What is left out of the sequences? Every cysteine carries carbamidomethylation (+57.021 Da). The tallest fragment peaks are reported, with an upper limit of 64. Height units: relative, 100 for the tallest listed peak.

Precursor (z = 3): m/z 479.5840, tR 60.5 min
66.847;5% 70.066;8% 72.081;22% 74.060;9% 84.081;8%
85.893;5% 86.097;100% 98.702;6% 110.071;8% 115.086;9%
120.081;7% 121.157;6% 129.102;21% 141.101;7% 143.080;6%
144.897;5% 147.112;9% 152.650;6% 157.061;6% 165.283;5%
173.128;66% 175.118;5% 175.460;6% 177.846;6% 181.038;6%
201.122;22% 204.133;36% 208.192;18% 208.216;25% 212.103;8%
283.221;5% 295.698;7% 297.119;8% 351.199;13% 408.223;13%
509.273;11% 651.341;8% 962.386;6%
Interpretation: TVEGAGSIAAATGFGK
Estimated probability: 90%
PTMs: none; Elemental formula: C62H101N17O22; Calculated mass: 1435.7307 Da; Precursor neutral mass: 1435.730 Da; Order taken from the database: T1-V2, E3-A9
Ion assignments:
immonium V 72.081
y(1)++ 74.060
immonium K-NH3 84.081
immonium L/I 86.097
AA-CO internal 115.086
immonium F 120.081
y(1)-H2O+ 129.102
AA internal 143.080
y(1)+ 147.112
a(2)+ 173.128
b(2)+ 201.122
y(2)+ 204.133
y(3)+ 351.199
y(4)+ 408.223
y(5)+ 509.273
y(7)+ 651.341

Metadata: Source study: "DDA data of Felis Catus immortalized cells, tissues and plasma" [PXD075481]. The sample derives from Felis catus. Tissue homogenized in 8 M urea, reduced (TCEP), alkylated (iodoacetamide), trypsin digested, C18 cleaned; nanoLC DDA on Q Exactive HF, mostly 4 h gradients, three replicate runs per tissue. Conditions of this sample: material: brain tissue; health: healthy. Protease used: trypsin. Instrument: Q Exactive HF; fragmentation: HCD.